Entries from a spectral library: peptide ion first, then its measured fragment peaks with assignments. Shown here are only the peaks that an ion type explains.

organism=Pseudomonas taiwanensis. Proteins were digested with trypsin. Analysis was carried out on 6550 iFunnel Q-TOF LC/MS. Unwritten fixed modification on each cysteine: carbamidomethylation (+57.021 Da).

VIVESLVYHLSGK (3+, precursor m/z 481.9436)
72.081 59 imm. V
74.059 6 y1 2+
84.080 17 imm. K-NH3
86.096 100 imm. L/I
102.056 8 imm. E
110.071 15 imm. H
129.101 9 y1-H2O
185.165 57 a2
201.122 14 int. SL
213.160 33 b2
217.080 5 int. ES
229.120 19 int. VE
312.229 7 b3
404.251 12 y4
411.226 5 y11 3+
458.767 7 y8 2+
566.800 7 y10 2+
567.302 10 y10 2+ 13C
616.336 29 y11 2+
704.374 6 y6
803.443 8 y7
1003.559 12 y9
Confidence: firm, 99%

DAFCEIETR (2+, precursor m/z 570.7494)
86.097 16 imm. L/I
120.080 100 imm. F
133.044 7 imm. C(cam)
158.091 4 y1-NH3
159.077 29 a2
175.118 15 y1
187.070 36 b2
276.164 17 y2
290.080 5 int. CE
334.139 6 b3
395.175 5 y6-H2O 2+
403.164 5 int. CEI
404.182 9 y6 2+
405.208 20 y3
477.719 44 y7 2+
518.292 25 y4
623.215 4 b5
647.339 32 y5
736.297 6 b6
789.344 4 y6-H2O
790.332 4 y6-NH3
807.364 52 y6
954.435 16 y7
Confidence: firm, 99%

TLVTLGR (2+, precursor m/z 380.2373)
72.081 15 imm. V
74.060 11 a1
86.096 17 imm. L/I
158.091 3 y1-NH3
175.117 4 y1
187.144 100 a2
197.129 4 b2-H2O
201.122 3 int. VT
215.138 42 b2
232.139 5 y2
314.206 6 b3
345.223 5 y3
371.228 3 p-H2O 2+
446.273 27 y4
545.338 60 y5
Confidence: firm, 99%